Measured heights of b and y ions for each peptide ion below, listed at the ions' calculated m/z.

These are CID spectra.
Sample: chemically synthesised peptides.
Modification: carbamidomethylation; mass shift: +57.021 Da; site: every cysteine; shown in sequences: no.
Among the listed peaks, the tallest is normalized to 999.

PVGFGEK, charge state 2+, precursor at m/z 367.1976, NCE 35
147.113 48 y1
197.128 206 b2
254.150 26 b3
269.137 1 y5²⁺
276.155 5 y2
318.671 4 y6²⁺
333.177 27 y3
401.218 14 b4
458.240 15 b5
480.245 27 y4
537.267 999 y5
587.282 82 b6
636.335 164 y6

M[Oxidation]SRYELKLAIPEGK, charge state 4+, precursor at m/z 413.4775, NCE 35
147.113 3 y1
196.092 1 b3²⁺
204.134 53 y2
215.618 333 y4²⁺
235.075 1 b2
272.160 4 y5²⁺
277.623 2 b4²⁺
285.848 1 y8³⁺
323.543 2 y9³⁺
333.177 26 y3
342.145 10 b5²⁺
346.520 2 b8³⁺
364.221 6 y7²⁺
366.557 1 y10³⁺
370.199 23 b9³⁺
391.176 9 b3
398.687 999 b6²⁺
407.894 1 b10³⁺
420.911 1 y11³⁺
428.269 4 y8²⁺
430.230 455 y4
440.244 23 b11³⁺
462.734 9 b7²⁺
483.259 32 b12³⁺
484.811 8 y9²⁺
501.956 34 y13³⁺
502.266 34 b13³⁺
519.276 15 b8²⁺
543.314 6 y5
549.332 4 y10²⁺
554.795 258 b9²⁺
611.337 201 b10²⁺
614.351 3 y6
630.864 4 y11²⁺
659.863 1 b11²⁺
683.282 10 b5
724.384 1 b12²⁺
727.435 1 y7
796.366 50 b6
924.461 1 b7
1037.545 1 b8

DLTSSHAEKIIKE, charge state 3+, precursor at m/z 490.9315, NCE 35
148.060 70 y1
195.123 2 y3²⁺
229.118 459 b2
276.155 104 y2
315.713 44 y5²⁺
321.148 1 b6²⁺
330.166 119 b3
356.667 10 b7²⁺
380.234 14 y6²⁺
389.239 70 y3
415.753 127 y7²⁺
417.198 46 b4
421.188 8 b8²⁺
484.282 51 y8²⁺
485.235 5 b9²⁺
502.324 69 y4
504.230 10 b5
527.798 203 y9²⁺
541.777 48 b10²⁺
571.314 999 y10²⁺
598.320 58 b11²⁺
630.419 46 y5
641.289 14 b6
662.367 171 b12²⁺
678.380 26 y12²⁺
712.326 6 b7
759.461 27 y6
830.498 32 y7
841.369 25 b8
967.557 79 y8
969.464 12 b9
1054.589 1 y9
1082.548 3 b10
1141.621 1 y10
1195.632 25 b11

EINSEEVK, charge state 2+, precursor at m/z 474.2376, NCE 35
147.113 568 y1
243.134 237 b2
246.181 618 y2
252.637 39 y4²⁺
296.153 38 y5²⁺
353.174 809 y6²⁺
357.177 145 b3
375.224 999 y3
409.716 280 y7²⁺
444.209 240 b4
504.266 781 y4
573.251 187 b5
591.298 935 y5
702.294 99 b6
705.341 938 y6
801.362 166 b7
818.425 30 y7

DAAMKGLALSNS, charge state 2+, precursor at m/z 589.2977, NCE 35
187.071 39 b2
220.093 34 y2
258.108 68 b3
307.125 136 y3
344.178 42 b7²⁺
389.149 83 b4
395.227 18 y8²⁺
420.209 144 y4
436.239 38 b9²⁺
479.755 122 b10²⁺
491.246 154 y5
496.266 97 y10²⁺
517.244 75 b5
531.784 200 y11²⁺
536.776 999 b11²⁺
574.265 43 b6
604.330 12 y6
661.352 74 y7
687.349 225 b7
758.387 212 b8
789.446 126 y8
871.471 466 b9
920.487 67 y9
958.503 126 b10
991.524 18 y10
1062.561 1 y11
1072.546 26 b11

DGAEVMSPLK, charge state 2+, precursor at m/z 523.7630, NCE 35
147.113 2 y1
173.056 46 b2
244.093 90 b3
260.197 12 y2
288.165 1 y5²⁺
337.699 6 y6²⁺
357.250 208 y3
373.135 242 b4
402.220 19 y7²⁺
437.739 70 y8²⁺
444.282 728 y4
466.250 23 y9²⁺
472.204 402 b5
575.322 999 y5
603.244 304 b6
674.391 735 y6
690.276 120 b7
787.329 12 b8
803.433 339 y7
874.470 55 y8
900.413 84 b9
931.492 23 y9

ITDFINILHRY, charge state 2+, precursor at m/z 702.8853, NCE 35
215.139 25 b2
330.166 113 b3
338.182 337 y2
351.208 6 y5²⁺
408.230 50 y6²⁺
464.772 26 y7²⁺
475.241 646 y3
477.234 218 b4
534.298 14 b9²⁺
538.306 508 y8²⁺
588.325 841 y4
590.318 117 b5
595.819 434 y9²⁺
612.348 956 b10²⁺
646.343 433 y10²⁺
704.361 23 b6
815.452 999 y6
817.445 195 b7
928.536 361 y7
930.529 97 b8
1067.588 228 b9
1075.605 115 y8
1190.632 175 y9
1223.690 16 b10
1291.679 22 y10

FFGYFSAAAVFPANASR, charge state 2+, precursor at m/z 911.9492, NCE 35
262.151 3 y2
295.144 4 b2
333.188 11 y3
352.166 5 b3
447.231 11 y4
466.751 1 y9²⁺
502.270 3 y10²⁺
515.229 19 b4
518.268 11 y5
581.304 4 y12²⁺
615.321 593 y6
662.297 61 b5
736.370 10 y14²⁺
749.329 28 b6
762.389 999 y7
764.881 15 y15²⁺
820.366 73 b7
838.415 8 y16²⁺
861.458 407 y8
891.404 135 b8
932.495 284 y9
962.441 147 b9
1003.532 207 y10
1061.509 431 b10
1074.569 91 y11
1161.601 142 y12
1208.578 280 b11
1305.630 13 b12
1308.670 91 y13
1376.667 13 b13
1471.733 3 y14
1490.710 9 b14
1528.754 16 y15
1561.747 17 b15
1648.779 8 b16

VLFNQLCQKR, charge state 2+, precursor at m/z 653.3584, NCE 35
213.160 64 b2
303.214 46 y2
352.697 6 y5²⁺
360.228 32 b3
416.727 38 y6²⁺
431.272 103 y3
473.748 244 y7²⁺
547.282 999 y8²⁺
566.303 10 b9²⁺
591.303 319 y4
602.330 56 b5
603.824 429 y9²⁺
704.387 317 y5
715.414 30 b6
832.446 203 y6
875.444 13 b7
946.489 292 y7
1003.503 31 b8
1093.557 250 y8
1131.598 37 b9
1206.641 6 y9